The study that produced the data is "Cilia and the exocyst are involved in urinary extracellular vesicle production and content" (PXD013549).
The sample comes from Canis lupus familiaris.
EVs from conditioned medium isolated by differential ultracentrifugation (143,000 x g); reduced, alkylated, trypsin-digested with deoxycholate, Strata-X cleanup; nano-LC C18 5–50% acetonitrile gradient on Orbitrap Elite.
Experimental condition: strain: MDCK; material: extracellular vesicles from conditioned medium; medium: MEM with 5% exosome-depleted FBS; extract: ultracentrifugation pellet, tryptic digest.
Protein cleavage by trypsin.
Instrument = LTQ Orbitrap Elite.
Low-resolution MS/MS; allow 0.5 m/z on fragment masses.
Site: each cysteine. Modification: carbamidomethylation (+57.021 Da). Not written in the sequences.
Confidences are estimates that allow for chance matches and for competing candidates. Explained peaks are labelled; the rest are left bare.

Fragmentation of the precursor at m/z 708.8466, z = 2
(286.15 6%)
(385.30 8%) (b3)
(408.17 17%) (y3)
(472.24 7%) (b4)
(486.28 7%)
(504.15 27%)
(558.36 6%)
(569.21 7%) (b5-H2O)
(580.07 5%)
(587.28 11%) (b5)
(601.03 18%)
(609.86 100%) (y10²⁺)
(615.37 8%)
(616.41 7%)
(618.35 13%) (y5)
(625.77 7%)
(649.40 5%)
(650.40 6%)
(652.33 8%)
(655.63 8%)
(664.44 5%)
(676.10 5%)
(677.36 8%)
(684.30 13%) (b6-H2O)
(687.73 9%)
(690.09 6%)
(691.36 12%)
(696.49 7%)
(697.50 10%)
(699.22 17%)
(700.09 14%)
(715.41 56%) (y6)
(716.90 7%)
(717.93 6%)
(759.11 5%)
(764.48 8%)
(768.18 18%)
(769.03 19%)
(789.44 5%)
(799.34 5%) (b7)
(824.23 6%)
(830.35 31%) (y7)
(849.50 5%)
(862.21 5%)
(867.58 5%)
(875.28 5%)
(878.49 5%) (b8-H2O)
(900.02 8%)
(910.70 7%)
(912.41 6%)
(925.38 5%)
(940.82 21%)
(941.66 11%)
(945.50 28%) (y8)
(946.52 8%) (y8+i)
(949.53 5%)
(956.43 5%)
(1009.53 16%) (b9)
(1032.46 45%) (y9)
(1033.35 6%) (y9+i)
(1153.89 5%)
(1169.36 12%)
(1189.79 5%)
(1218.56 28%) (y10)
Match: VVWSDDPPLCTK [secure, 99%]
Mods: only the fixed ones; Intensity explained: 51%; Neutral mass: 1415.679 Da